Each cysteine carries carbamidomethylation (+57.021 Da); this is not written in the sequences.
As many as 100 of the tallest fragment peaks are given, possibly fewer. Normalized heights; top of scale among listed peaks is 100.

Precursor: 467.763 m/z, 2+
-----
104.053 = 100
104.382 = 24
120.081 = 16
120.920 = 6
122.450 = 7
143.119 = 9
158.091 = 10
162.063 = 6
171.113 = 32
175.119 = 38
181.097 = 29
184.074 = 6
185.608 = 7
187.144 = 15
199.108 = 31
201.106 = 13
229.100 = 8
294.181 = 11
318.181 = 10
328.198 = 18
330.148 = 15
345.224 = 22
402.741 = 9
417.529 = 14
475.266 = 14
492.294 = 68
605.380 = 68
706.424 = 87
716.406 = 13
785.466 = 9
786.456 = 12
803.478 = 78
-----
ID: MPTLFGLR [very strong, 99%]
PTMs: none
Monoisotopic mass: 933.5106 Da
Backbone bonds with an ion: 6 of 7
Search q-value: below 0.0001
Peak annotations:
104.053,imm(M)
120.081,imm(F)
143.119,internal GL-CO
158.091,y1-NH3
171.113,internal GL
175.119,y1
181.097,internal PT-H2O
199.108,internal PT
201.106,a2
229.100,b2
318.181,internal LFG
328.198,y3-NH3
330.148,b3
345.224,y3
475.266,y4-NH3
492.294,y4
605.380,y5
706.424,y6
785.466,y7-H2O
786.456,y7-NH3
803.478,y7

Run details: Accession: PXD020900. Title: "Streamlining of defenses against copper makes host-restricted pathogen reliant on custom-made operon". The sample comes from Bordetella bronchiseptica. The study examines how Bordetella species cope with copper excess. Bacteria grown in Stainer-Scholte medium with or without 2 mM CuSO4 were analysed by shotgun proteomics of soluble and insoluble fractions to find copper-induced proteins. The sample: material: cells; medium: Stainer-Scholte medium. Enzyme: trypsin. For these measurements the instrument was Q Exactive.